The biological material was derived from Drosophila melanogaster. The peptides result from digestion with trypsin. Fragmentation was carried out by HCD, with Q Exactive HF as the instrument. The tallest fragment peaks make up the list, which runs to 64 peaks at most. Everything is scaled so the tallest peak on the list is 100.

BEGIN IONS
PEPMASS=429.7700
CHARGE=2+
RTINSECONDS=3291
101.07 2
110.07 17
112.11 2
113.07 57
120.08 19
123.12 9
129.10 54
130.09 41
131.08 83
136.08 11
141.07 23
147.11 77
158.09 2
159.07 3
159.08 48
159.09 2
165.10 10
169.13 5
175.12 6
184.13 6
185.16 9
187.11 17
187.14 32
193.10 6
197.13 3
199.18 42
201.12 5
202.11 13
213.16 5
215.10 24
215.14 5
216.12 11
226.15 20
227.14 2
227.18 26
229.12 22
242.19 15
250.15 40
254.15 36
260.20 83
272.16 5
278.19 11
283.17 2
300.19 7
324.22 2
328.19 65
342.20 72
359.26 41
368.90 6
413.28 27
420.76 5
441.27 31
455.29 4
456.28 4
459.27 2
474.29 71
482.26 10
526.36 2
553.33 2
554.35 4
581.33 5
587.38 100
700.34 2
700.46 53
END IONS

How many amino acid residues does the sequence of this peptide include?
The peptide has 8 residues.

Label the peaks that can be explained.
y1+ 147.11, y2+ 260.20, y3+ 359.26, y4+ 474.29, y5+ 587.38, y6+ 700.46, b2+ 159.08, b3+ 272.16, y1-H2O+ 129.10, y1-NH3+ 130.09, y2-H2O+ 242.19, y4-H2O+ 456.28, b2-H2O+ 141.07, b3-H2O+ 254.15, b5-H2O+ 482.26, b6-H2O+ 581.33, a2+ 131.08, p-H2O++ 420.76, internal-VL-CO 185.16, internal-DV-CO 187.11, internal-TL-CO 187.14, internal-TL-H2O 197.13, internal-LL-CO 199.18, internal-LD-CO 201.12, internal-VL 213.16, internal-DV 215.10, internal-TL 215.14, internal-LL 227.18, internal-LD 229.12, internal-LDV 328.19, internal-LLD 342.20, internal-LLDV 441.27

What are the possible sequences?
GTLLDVLK
Confidence: 99%
Runners-up: none

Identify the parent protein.
Tropomyosin-1, isoforms 9A/A/B (Tm1, P06754), residues 94 to 101 (not unique: other genes encoding it, 1).

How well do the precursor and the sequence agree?
A theoretical m/z of 429.7684 puts the error at +3.8 ppm.